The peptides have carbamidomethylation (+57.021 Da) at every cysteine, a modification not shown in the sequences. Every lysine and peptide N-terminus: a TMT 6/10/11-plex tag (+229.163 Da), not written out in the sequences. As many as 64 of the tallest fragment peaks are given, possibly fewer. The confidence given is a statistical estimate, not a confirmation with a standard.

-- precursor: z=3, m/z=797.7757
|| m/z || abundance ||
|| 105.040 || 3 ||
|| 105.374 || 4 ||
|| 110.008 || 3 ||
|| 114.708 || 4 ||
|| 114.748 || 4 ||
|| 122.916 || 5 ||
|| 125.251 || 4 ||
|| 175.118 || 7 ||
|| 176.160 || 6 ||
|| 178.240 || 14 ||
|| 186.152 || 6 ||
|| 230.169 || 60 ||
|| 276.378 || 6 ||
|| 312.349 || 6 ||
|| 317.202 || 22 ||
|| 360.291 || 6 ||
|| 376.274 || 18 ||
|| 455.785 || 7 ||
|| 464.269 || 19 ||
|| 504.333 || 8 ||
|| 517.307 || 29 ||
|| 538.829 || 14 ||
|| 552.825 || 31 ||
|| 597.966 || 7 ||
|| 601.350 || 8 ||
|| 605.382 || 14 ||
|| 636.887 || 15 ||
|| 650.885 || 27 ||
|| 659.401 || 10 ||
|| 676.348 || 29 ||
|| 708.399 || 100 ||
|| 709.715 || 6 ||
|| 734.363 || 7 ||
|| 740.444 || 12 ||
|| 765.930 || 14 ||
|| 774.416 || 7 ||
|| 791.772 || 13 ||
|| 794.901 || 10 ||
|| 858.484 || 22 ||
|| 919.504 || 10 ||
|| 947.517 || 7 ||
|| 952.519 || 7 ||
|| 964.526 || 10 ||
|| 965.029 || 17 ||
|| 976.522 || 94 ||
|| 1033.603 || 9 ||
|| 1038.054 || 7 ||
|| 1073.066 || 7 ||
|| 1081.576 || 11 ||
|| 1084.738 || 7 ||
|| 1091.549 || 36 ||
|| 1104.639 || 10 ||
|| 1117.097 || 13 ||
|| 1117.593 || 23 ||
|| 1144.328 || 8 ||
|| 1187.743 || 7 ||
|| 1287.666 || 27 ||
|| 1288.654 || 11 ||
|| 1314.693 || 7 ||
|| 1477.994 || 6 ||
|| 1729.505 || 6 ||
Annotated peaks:
708.399: b9++
976.522: y7
230.169: intact tag
1091.549: y8
552.825: b6++
676.348: b4
517.307: b5++
650.885: b8++
1287.666: y10
858.484: y12++
317.202: b1
464.269: b2
376.274: y1
965.029: y14++ isotope
605.382: y3
791.772: precursor-H2O+++
1104.639: b6
919.504: y6
964.526: y14++
1033.603: b5
601.350: b7++
504.333: y2
1038.054: y15++
Peptide: SFPDKAPVN(deam)GGEQTQK
ID confidence: secure
Modifications: deamidation on N9
Chemical formula: C97[13C]12H174N23[15N]3O33
Mass error: +0.1 ppm
Share of listed intensity explained: 67%
Cleavages seen: 12 of 15
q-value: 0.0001
Protein's organism: Felis catus
Order taken from the database: P3-D4, G11-Q13

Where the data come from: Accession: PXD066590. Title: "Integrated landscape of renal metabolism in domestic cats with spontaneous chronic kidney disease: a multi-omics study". Sample source (organism): Felis catus. Experimental condition: material: kidney cortex. Peptides were generated by digestion with trypsin. The instrument in this experiment was Orbitrap Fusion Lumos.